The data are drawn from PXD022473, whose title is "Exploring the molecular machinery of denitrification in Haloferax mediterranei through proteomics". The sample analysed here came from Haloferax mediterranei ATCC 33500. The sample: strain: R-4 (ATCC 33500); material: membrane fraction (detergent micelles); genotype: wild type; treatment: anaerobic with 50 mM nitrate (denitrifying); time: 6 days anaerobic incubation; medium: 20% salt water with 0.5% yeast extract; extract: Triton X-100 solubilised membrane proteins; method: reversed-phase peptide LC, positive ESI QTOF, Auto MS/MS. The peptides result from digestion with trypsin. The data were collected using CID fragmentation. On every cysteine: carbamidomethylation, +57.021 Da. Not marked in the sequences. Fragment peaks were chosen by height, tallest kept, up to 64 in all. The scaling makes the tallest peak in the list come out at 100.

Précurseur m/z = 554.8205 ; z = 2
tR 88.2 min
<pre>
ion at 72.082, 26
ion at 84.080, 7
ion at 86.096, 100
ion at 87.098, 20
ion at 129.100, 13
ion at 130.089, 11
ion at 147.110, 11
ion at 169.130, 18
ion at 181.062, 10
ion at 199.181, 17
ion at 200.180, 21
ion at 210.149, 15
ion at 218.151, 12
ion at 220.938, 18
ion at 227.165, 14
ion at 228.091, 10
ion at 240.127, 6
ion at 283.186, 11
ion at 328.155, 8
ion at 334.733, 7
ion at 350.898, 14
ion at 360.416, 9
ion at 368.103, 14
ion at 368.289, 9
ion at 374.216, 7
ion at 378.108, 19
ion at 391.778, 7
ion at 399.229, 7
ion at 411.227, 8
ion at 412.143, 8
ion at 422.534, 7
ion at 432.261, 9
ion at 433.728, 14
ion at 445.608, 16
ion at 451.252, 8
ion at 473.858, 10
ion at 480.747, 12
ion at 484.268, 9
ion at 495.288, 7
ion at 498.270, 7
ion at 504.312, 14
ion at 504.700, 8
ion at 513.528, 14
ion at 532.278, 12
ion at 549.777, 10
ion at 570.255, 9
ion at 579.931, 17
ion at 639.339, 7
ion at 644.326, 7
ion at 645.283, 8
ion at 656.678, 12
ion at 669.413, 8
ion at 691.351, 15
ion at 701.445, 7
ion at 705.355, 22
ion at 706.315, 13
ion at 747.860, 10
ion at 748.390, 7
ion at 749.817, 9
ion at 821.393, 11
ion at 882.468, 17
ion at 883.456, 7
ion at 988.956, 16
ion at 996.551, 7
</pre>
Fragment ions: imm. K-NH3 84.080, imm. L/I 86.096, imm. L/I 13C 87.098, y1-NH3 130.089, y1 147.110, a2 199.181, y2 218.151, y8 882.468
Assignment: ILDGLFPIAK with a sodium ion in place of a proton (+21.982 Da); the site is not settled (prob. 0.35)
Precursor neutral mass: 1107.626 Da